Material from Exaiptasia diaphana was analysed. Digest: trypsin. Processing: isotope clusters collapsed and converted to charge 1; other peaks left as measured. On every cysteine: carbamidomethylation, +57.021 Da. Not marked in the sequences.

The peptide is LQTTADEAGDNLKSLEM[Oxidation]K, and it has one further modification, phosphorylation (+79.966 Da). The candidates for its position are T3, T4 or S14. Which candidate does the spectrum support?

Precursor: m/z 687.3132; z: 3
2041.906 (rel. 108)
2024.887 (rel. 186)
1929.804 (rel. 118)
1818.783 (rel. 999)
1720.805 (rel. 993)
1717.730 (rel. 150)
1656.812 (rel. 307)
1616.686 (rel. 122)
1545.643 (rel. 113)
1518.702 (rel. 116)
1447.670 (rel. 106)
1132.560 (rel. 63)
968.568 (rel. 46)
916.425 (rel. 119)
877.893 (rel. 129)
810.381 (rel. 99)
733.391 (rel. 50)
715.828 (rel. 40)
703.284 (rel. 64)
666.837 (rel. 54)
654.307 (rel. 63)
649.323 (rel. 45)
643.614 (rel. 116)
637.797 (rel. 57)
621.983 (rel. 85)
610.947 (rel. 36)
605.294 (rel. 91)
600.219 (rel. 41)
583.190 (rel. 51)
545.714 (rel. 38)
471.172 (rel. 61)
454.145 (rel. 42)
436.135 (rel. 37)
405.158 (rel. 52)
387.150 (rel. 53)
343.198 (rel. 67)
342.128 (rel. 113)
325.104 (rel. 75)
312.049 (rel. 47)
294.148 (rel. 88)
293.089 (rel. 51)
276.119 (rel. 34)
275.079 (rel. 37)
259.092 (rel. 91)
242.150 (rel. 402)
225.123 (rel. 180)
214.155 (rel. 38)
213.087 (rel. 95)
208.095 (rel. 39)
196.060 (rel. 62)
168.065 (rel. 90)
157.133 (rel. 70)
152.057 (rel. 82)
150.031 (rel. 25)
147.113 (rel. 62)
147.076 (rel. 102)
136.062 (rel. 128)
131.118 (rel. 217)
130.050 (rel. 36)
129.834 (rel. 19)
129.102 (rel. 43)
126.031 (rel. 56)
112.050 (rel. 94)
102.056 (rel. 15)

The modification is on S14: LQTTADEAGDNLKS[Phospho]LEM[Oxidation]K. Fits S14, not T4: y13 at 1545.643 and y14 at 1616.686. The modification must be on S14, not on T3, to fit y13 at 1545.643, y14 at 1616.686 and y15 at 1717.730.

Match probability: 99%
Matched peaks: y16 at 1818.78, y16-H3PO4 at 1720.81, b2 at 242.15, b2-NH3 at 225.12, y15 at 1717.73, y14 at 1616.69, y17-NH3 at 1929.80, y14-H3PO4 at 1518.70, y13 at 1545.64, y13-H3PO4 at 1447.67, y5-H3PO4 at 605.29, y2 at 294.15, b3 at 343.20, y10-H3PO4 at 1132.56, y1 at 147.11, internal-ADEA at 387.15, y6-H3PO4 at 733.39, y1-H2O at 129.10, a2 at 214.16, imm. E at 102.06